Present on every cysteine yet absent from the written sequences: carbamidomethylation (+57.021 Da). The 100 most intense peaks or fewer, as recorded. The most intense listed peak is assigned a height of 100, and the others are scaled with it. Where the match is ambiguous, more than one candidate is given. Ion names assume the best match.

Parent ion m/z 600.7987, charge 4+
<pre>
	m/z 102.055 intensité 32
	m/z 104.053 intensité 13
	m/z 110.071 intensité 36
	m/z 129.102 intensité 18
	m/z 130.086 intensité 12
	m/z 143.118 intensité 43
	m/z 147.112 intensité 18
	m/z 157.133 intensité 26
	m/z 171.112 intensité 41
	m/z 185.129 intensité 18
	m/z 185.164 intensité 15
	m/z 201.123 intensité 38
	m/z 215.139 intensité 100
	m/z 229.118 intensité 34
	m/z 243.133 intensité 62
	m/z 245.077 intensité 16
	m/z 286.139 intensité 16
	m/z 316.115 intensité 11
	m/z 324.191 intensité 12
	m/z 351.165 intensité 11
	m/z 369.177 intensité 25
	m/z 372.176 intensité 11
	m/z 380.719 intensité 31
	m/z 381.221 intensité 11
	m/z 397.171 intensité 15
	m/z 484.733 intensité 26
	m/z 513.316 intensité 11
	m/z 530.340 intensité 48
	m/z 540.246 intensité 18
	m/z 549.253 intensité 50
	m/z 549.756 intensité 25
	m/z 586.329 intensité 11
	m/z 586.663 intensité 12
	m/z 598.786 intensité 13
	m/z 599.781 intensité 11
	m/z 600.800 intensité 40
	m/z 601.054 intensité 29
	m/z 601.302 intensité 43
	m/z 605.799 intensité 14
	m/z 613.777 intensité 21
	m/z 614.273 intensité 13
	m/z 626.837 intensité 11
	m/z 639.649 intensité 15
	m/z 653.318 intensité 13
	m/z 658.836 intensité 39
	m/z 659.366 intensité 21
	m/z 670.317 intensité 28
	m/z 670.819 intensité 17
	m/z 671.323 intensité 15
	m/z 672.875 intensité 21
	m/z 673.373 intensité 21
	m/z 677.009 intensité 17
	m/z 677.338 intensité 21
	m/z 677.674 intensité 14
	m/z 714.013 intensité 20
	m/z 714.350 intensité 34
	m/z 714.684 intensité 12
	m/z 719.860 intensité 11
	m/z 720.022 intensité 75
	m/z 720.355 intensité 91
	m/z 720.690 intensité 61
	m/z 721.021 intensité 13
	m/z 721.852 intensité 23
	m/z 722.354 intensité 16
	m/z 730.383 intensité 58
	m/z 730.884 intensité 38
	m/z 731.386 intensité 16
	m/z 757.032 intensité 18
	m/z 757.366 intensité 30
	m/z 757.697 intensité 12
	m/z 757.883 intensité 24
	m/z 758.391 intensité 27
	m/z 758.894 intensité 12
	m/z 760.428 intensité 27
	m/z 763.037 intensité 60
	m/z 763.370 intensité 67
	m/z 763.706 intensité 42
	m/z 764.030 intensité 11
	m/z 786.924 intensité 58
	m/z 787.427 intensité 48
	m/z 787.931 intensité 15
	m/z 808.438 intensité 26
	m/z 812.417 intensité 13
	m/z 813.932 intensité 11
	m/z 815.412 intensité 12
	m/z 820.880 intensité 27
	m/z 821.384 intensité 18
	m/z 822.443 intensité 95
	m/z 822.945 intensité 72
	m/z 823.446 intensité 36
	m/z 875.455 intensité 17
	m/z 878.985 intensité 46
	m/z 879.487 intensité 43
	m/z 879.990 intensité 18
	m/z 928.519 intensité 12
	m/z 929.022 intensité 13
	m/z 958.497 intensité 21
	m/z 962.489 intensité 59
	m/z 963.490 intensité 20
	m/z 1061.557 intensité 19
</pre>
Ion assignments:
* 147.112 = y1 +K
* 530.340 = y4 +NIR
* 760.428 = y6 +TE
* 380.719 = y6 2+
* 875.455 = y7 +D
* 962.489 = y8 +S
* 1061.557 = y9 +V
* 653.318 = y11 2+ +DE
* 721.852 = y12 2+ +H
* 677.009 = y17 3+
* 720.022 = y18 3+ +E
* 763.037 = y19 3+ +E
* 243.133 = b2 +LE
* 372.176 = b3 +E
* 958.497 = b8
* 605.799 = b10 2+ +HD
* 670.317 = b11 2+ +E
* 719.860 = b12 2+ +V
* 820.880 = b14 2+ +SD
* 129.102 = y1-H2O
* 130.086 = y1-NH3
* 513.316 = y4-NH3
* 215.139 = a2
* 600.800 = p 4+
* 102.055 = E immonium
* 104.053 = M immonium
* 110.071 = H immonium
* 381.221 = y6 2+ 13C
* 601.054 = p 4+ 13C
* 601.302 = p 4+ 13C2
* 670.819 = b11 2+ 13C
* 671.323 = b11 2+ 13C2
* 677.338 = y17 3+ 13C
* 677.674 = y17 3+ 13C2
* 720.355 = y18 3+ 13C
* 720.690 = y18 3+ 13C2
* 721.021 = y18 3+ 13C3
* 722.354 = y12 2+ 13C
* 763.370 = y19 3+ 13C
* 763.706 = y19 3+ 13C2
* 821.384 = b14 2+ 13C
* 963.490 = y8 13C
Sequence: LEELSRVMHDEVSDTENIRK - almost certain, 99%
Molecular formula: C99H166N30O37S | Monoisotopic mass: 2399.1751 Da | Backbone bonds with an ion: 12 of 19 | Observed mass: 2399.166 Da | Order taken from the database: L4-M8, T15-E16, N17-R19

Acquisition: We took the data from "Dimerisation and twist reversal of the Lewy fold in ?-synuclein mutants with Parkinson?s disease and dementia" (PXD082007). Species of origin: Homo sapiens. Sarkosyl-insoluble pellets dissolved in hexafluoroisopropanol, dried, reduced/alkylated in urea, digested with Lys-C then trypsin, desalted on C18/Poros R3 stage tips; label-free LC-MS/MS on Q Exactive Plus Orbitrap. Sample conditions: material: brain; extract: sarkosyl-insoluble fraction; method: label-free LC-MS/MS, Q Exactive Plus. The protease here was trypsin. Which fragmentation method? HCD.